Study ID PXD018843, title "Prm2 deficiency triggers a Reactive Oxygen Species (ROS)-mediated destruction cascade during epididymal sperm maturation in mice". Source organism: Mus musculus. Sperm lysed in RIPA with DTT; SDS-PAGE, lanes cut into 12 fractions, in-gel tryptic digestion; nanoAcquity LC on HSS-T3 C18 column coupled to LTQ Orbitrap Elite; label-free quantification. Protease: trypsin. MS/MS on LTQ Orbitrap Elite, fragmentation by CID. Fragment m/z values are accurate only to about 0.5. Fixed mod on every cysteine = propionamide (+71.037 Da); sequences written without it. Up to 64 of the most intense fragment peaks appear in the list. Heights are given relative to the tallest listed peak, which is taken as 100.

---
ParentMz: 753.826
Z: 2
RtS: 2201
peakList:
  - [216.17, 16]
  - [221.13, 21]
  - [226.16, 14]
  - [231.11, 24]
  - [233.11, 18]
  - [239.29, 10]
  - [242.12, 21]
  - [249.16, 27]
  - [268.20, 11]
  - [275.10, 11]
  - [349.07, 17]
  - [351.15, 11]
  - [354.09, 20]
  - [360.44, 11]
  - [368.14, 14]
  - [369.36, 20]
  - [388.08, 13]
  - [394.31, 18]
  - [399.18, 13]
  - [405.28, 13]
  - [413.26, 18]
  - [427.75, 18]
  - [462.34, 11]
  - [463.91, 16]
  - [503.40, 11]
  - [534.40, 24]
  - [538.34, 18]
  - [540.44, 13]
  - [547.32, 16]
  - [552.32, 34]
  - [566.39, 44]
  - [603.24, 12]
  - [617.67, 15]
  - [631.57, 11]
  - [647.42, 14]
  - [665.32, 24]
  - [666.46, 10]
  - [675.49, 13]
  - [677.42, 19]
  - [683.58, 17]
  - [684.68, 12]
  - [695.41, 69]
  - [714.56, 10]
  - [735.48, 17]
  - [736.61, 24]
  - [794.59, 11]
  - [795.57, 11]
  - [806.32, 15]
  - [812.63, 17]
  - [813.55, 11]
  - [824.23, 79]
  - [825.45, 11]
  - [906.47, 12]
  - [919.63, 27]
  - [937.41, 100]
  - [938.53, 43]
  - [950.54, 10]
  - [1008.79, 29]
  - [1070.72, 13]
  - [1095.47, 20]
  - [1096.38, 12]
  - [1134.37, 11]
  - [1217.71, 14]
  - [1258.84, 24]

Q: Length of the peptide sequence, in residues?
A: Residue count: 12.

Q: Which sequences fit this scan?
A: FTYSALEEEM(+15.99)DR, 99%

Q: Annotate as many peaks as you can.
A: 566.39 -> y4; 695.41 -> y5; 824.23 -> y6; 937.41 -> y7; 1095.47 -> y9; 249.16 -> b2; 683.58 -> b6; 812.63 -> b7; 1070.72 -> b9; 1217.71 -> b10; 677.42 -> y5-H2O; 231.11 -> b2-H2O; 394.31 -> b3-H2O; 552.32 -> b5-H2O; 665.32 -> b6-H2O; 794.59 -> b7-H2O; 221.13 -> a2; 666.46 -> b6-H2O M+1; 813.55 -> b7 M+1; 938.53 -> y7 M+1; 1096.38 -> y9 M+1

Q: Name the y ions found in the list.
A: y4, y5, y6, y7 and y9.

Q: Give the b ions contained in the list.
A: b2, b6, b7, b9 and b10.

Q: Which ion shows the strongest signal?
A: You are looking at y7 at m/z 937.41, which corresponds to the last 7 residues (LEEEMDR), charge 1+.

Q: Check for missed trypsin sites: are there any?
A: None present.